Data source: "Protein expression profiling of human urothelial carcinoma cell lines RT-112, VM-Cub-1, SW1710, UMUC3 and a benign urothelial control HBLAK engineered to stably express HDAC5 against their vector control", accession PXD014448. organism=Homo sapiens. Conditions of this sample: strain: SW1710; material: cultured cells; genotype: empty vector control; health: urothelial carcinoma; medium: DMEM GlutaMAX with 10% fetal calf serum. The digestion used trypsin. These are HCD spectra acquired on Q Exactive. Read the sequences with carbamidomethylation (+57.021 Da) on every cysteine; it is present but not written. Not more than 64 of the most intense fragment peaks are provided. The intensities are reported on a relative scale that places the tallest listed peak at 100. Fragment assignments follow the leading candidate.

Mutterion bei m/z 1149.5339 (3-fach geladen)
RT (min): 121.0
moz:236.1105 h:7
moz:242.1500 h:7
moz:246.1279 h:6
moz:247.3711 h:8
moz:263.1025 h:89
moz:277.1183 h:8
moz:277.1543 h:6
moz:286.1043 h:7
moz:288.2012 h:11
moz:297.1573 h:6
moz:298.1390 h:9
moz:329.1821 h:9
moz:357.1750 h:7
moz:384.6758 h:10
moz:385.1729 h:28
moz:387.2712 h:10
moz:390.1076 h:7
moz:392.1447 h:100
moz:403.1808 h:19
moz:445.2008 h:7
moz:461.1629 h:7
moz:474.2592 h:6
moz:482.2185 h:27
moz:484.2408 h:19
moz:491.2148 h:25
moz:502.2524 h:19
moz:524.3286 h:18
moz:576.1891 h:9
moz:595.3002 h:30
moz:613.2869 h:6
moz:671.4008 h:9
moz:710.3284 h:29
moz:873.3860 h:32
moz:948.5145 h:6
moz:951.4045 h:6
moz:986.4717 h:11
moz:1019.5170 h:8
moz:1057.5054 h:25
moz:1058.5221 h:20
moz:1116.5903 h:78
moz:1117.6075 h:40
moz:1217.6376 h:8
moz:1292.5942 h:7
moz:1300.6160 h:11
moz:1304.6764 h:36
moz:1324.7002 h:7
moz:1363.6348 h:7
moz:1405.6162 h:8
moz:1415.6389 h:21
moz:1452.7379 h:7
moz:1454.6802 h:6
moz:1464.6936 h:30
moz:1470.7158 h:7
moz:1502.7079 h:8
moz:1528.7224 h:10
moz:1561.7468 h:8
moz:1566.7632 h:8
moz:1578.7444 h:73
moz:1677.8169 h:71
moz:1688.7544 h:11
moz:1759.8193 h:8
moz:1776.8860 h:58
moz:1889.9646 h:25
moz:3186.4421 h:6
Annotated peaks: {"y2": 288.2012, "y3": 387.2712, "y4": 524.3286, "y5": 671.4008, "y7": 948.5145, "y9": 1116.5903, "y10": 1217.6376, "y11": 1304.6764, "y12": 1464.6936, "y13": 1578.7444, "y14": 1677.8169, "y15": 1776.8860, "y16": 1889.9646, "b2": 263.1025, "b3": 392.1447, "b4": 491.2148, "internal-QL": 242.1500, "internal-FE": 277.1183, "internal-LY": 277.1543, "internal-SQL": 329.1821, "internal-STPA": 357.1750, "internal-DCN": 390.1076, "internal-CNW": 461.1629, "internal-DCNW": 576.1891}
Match: DFEVSQLYDCNWIVVNCSTPANYFHVLR
Match confidence: secure
Modified residues: only the fixed ones; Molecular formula: C155H224N40O46S2; Monoisotopic mass: 3445.5860 Da; Precursor mass error: -1.8 ppm; Share of listed intensity explained: 57%; Bond coverage: 16 of 27; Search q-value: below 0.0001; Organism: Homo sapiens; Stretches of unproven order: D1-F2, S5-W12, P20-A21, N22-Y23, L27-R28